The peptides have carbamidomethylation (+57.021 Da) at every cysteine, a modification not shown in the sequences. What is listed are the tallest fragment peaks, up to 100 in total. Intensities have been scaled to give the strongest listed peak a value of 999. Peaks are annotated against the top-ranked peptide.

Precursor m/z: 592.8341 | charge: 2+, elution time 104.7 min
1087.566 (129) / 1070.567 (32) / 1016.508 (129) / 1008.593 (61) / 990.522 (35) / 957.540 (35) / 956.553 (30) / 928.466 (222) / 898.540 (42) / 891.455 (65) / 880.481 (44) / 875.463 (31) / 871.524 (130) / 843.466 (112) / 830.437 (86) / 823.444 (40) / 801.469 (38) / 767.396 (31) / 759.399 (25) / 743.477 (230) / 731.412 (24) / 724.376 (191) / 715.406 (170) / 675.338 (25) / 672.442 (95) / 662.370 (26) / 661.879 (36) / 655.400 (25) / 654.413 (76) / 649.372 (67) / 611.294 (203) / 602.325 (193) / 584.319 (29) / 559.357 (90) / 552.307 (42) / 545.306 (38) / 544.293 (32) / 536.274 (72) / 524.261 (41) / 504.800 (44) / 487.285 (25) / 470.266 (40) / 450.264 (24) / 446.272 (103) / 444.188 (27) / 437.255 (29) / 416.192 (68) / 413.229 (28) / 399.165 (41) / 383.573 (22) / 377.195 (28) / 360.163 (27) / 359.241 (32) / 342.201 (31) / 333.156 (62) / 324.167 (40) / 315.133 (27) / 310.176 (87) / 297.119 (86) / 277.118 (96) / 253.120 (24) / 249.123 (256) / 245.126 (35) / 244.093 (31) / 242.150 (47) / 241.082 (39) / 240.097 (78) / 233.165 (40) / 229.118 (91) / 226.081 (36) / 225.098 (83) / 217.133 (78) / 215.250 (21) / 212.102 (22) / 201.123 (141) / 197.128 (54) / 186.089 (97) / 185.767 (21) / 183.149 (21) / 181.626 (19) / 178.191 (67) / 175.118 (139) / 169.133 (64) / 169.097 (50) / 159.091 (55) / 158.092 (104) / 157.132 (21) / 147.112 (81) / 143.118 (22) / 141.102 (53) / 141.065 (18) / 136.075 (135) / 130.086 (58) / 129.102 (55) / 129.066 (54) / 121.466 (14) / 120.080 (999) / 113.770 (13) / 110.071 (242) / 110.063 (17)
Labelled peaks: {"175.12": "y1", "359.24": "y3", "545.31": "y5", "602.33": "y6", "715.41": "y7", "843.47": "y8", "956.55": "y9", "229.12": "b2", "342.20": "b3", "470.27": "b4", "158.09": "y1-NH3", "413.23": "y8-H2O++", "201.12": "a2", "584.32": "prec-NH3++"}
Best hit: DLLQLGGELAR
Confidence: 0.99
Other possibilities: none found
Modified residues: none | Molecular formula: C51H89N15O17 | Monoisotopic mass: 1183.6561 Da | Mass error: -2.1 ppm | Bond coverage: 7 of 10 | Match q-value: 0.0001 | Precursor neutral mass: 1183.654 Da | Order not fixed by the main ion series: D1-L2, G7-E8, L9-A10

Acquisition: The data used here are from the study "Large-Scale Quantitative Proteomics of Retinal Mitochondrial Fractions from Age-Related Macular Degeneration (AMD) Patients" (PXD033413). The material is from Homo sapiens. Sample conditions: material: retinal pigment epithelium, organelle-enriched fraction; clinical group: no AMD (Minnesota Grading System stage 1). Peptides were produced with trypsin as the protease. Tandem mass spectra were obtained on Orbitrap Fusion Lumos.